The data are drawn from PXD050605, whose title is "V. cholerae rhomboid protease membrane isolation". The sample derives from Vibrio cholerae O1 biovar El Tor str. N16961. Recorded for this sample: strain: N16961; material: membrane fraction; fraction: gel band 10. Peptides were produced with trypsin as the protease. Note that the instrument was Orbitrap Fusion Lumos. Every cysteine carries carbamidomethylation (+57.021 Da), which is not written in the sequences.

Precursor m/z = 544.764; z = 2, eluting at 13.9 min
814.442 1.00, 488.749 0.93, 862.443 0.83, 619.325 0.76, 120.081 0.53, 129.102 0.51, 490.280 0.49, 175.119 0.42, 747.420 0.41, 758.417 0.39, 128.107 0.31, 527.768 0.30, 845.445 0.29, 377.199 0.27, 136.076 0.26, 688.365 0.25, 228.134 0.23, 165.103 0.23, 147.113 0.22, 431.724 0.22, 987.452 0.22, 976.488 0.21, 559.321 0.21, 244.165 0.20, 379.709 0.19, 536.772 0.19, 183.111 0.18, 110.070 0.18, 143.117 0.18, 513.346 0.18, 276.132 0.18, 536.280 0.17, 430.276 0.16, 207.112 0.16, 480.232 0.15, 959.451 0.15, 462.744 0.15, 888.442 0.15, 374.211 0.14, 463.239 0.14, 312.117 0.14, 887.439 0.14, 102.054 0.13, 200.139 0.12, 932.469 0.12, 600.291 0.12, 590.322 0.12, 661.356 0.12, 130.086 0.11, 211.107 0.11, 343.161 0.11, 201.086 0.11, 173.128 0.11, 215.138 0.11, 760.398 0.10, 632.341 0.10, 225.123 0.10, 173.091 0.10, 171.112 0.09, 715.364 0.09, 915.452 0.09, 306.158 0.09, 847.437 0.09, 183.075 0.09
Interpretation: EAEAEEIAAR (0.90)
Mods: none
Calculated mass: 1087.5146 Da
Intensity explained: 12%
Bonds covered: 5 of 9
Source protein: DNA-binding protein (VC_1130, Q9KSX6)
Residues: 44-53
Species: Vibrio cholerae
Annotation:
102.054	a1
173.091	a2
175.119	y1
183.075	b2-H2O
201.086	b2
312.117	b3-H2O
430.276	y4
559.321	y5
688.365	y6
888.442	y8
Apparently also in the isolation window: LNDKEIAMR (2+, m/z 545.29): b2 228.134, y2 306.158, b3 343.161, y3 377.199, y4 490.280, y5 619.325, y6 747.420, y7 862.443, y8 976.488